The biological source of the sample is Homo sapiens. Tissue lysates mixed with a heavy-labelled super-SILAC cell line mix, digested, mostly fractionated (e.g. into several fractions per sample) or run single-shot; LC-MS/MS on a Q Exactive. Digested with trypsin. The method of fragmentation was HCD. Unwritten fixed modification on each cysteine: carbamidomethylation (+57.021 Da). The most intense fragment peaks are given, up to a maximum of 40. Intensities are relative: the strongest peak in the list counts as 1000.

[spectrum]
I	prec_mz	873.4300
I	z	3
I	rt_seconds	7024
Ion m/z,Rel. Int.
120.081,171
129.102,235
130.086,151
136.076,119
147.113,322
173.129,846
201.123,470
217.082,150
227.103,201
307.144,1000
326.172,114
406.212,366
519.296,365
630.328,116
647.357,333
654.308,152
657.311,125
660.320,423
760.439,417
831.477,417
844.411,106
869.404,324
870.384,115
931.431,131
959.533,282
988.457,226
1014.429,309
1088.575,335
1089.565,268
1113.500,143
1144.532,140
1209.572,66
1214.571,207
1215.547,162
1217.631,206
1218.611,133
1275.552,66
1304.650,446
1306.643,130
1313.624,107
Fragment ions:
307.144,y2
173.129,a2
201.123,b2
1304.650,y11
660.320,b6
760.439,y6
831.477,y7
406.212,y3
519.296,y4
1088.575,y9
647.357,y5
147.113,y1
959.533,y8
129.102,y1-H2O
988.457,b10
1217.631,y10
227.103,internal-EP
130.086,y1-NH3
217.082,internal-SE
931.431,b9
657.311,b13++
630.328,y5-NH3
326.172,internal-PEV
1313.624,b13
844.411,b8
Candidate: SLSDKEPSSGPEVSEEQALQLVCK at M+1
How sure: highly likely, 90%
Elemental formula: C109H181N29O43S
Monoisotopic mass: 2616.2589 Da
Taxon: Homo sapiens
Observed mass: 2617.268 Da (M+1 peak)